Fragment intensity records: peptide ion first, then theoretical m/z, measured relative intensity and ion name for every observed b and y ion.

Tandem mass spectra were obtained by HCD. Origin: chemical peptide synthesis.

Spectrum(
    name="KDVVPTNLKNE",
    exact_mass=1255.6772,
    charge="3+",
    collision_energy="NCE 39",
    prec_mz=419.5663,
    peaks=[
    (148.06, 20, "y1"),
    (244.13, 61, "b2"),
    (262.10, 20, "y2"),
    (343.20, 83, "b3"),
    (390.20, 39, "y3"),
    (408.22, 5, "y7(2+)"),
    (442.27, 100, "b4"),
    (503.28, 9, "y4"),
    (539.32, 5, "b5"),
    (617.33, 6, "y5"),
    (640.37, 3, "b6")
]
)

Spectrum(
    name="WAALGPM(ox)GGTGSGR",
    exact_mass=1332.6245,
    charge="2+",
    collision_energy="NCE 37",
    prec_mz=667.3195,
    peaks=[
    (175.12, 6, "y1"),
    (232.14, 4, "y2"),
    (258.12, 100, "b2"),
    (319.17, 2, "y3"),
    (329.16, 74, "b3"),
    (369.66, 2, "y8(2+)"),
    (376.19, 11, "y4"),
    (418.19, 40, "y9(2+)"),
    (446.70, 15, "y10(2+)"),
    (477.24, 7, "y5"),
    (503.24, 5, "y11(2+)"),
    (534.26, 11, "y6"),
    (591.28, 58, "y7"),
    (738.32, 14, "y8"),
    (743.35, 6, "b7"),
    (835.37, 20, "y9"),
    (892.39, 42, "y10"),
    (1005.48, 10, "y11"),
    (1076.52, 9, "y12"),
    (1147.55, 5, "y13")
]
)

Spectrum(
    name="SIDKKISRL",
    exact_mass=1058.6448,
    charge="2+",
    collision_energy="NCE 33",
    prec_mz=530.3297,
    peaks=[
    (132.10, 7, "y1"),
    (201.12, 23, "b2"),
    (288.20, 6, "y2"),
    (308.71, 3, "y5(2+)"),
    (316.15, 10, "b3"),
    (372.76, 48, "y6(2+)"),
    (375.24, 34, "y3"),
    (430.27, 59, "y7(2+)"),
    (444.25, 2, "b4"),
    (464.78, 16, "b8(2+)"),
    (486.81, 12, "y8(2+)"),
    (488.32, 71, "y4"),
    (572.34, 8, "b5"),
    (616.41, 100, "y5"),
    (685.42, 6, "b6"),
    (744.51, 40, "y6"),
    (859.54, 89, "y7")
]
)

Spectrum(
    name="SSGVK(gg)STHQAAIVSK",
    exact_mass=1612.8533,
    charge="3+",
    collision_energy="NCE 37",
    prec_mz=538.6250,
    peaks=[
    (147.11, 52, "y1"),
    (175.07, 33, "b2"),
    (232.09, 18, "b3"),
    (234.14, 100, "y2"),
    (331.16, 5, "b4"),
    (333.21, 42, "y3"),
    (427.25, 18, "y8(2+)"),
    (446.30, 13, "y4"),
    (477.77, 4, "y9(2+)"),
    (517.33, 16, "y5"),
    (521.29, 24, "y10(2+)"),
    (549.27, 5, "b10(2+)"),
    (573.30, 5, "b5"),
    (584.79, 5, "b11(2+)"),
    (588.37, 32, "y6"),
    (642.36, 45, "y11(2+)"),
    (691.89, 10, "y12(2+)"),
    (716.43, 22, "y7"),
    (720.40, 15, "y13(2+)"),
    (763.92, 4, "y14(2+)"),
    (853.49, 12, "y8"),
    (898.44, 3, "b8"),
    (954.54, 7, "y9"),
    (1041.57, 14, "y10"),
    (1168.57, 3, "b11"),
    (1283.71, 2, "y11")
]
)

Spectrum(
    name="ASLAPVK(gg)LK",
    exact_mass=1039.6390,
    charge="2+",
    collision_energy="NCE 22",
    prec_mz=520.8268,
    peaks=[
    (147.11, 1, "y1"),
    (159.08, 3, "b2"),
    (260.20, 1, "y2"),
    (272.16, 18, "b3"),
    (343.20, 35, "b4"),
    (349.73, 13, "y5(2+)"),
    (385.25, 4, "y6(2+)"),
    (441.79, 13, "y7(2+)"),
    (485.31, 4, "y8(2+)"),
    (502.33, 2, "y3"),
    (601.40, 2, "y4"),
    (698.46, 100, "y5"),
    (769.49, 25, "y6"),
    (882.58, 5, "y7"),
    (894.54, 1, "b8")
]
)

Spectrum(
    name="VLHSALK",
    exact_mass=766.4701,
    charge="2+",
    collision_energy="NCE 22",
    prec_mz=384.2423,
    peaks=[
    (147.11, 15, "y1"),
    (213.16, 26, "b2"),
    (260.20, 2, "y2"),
    (278.17, 79, "y5(2+)"),
    (331.23, 3, "y3"),
    (334.71, 44, "y6(2+)"),
    (350.22, 12, "b3"),
    (418.27, 21, "y4"),
    (437.25, 1, "b4"),
    (508.29, 8, "b5"),
    (555.32, 100, "y5"),
    (621.37, 13, "b6"),
    (668.41, 21, "y6")
]
)

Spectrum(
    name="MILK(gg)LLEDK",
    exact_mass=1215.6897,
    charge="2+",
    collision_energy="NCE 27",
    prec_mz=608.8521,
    peaks=[
    (147.11, 7, "y1"),
    (245.13, 45, "b2"),
    (262.14, 18, "y2"),
    (358.22, 8, "b3"),
    (391.18, 18, "y3"),
    (430.25, 1, "y6(2+)"),
    (486.79, 51, "y7(2+)"),
    (504.27, 18, "y4"),
    (543.33, 14, "y8(2+)"),
    (617.35, 30, "y5"),
    (713.44, 7, "b5"),
    (826.52, 12, "b6"),
    (859.49, 44, "y6"),
    (955.56, 9, "b7"),
    (972.57, 100, "y7"),
    (1070.59, 4, "b8"),
    (1085.66, 12, "y8")
]
)

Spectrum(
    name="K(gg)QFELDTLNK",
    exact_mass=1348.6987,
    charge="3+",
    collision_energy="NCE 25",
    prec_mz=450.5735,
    peaks=[
    (147.11, 6, "y1"),
    (186.11, 2, "b2(2+)"),
    (238.15, 4, "y4(2+)"),
    (259.64, 2, "b3(2+)"),
    (261.16, 22, "y2"),
    (295.66, 4, "y5(2+)"),
    (324.16, 9, "b4(2+)"),
    (352.20, 8, "y6(2+)"),
    (371.20, 32, "b2"),
    (374.24, 22, "y3"),
    (380.70, 1, "b5(2+)"),
    (438.22, 2, "b6(2+)"),
    (475.29, 51, "y4"),
    (488.74, 3, "b7(2+)"),
    (490.26, 4, "y8(2+)"),
    (518.27, 35, "b3"),
    (545.28, 2, "b8(2+)"),
    (554.29, 2, "y9(2+)"),
    (590.31, 100, "y5"),
    (647.31, 82, "b4"),
    (703.40, 63, "y6"),
    (760.40, 11, "b5"),
    (832.44, 16, "y7"),
    (875.43, 6, "b6"),
    (976.47, 2, "b7"),
    (979.51, 9, "y8")
]
)

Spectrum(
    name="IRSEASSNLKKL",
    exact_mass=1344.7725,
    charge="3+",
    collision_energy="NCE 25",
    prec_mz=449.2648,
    peaks=[
    (132.10, 9, "y1"),
    (351.73, 9, "y6(2+)"),
    (388.29, 9, "y3"),
    (486.27, 18, "b4"),
    (501.38, 9, "y4"),
    (557.30, 27, "b5"),
    (607.85, 27, "b11(2+)"),
    (615.42, 18, "y5"),
    (616.85, 100, "y11(2+)"),
    (644.34, 18, "b6"),
    (702.45, 9, "y6"),
    (845.41, 9, "b8")
]
)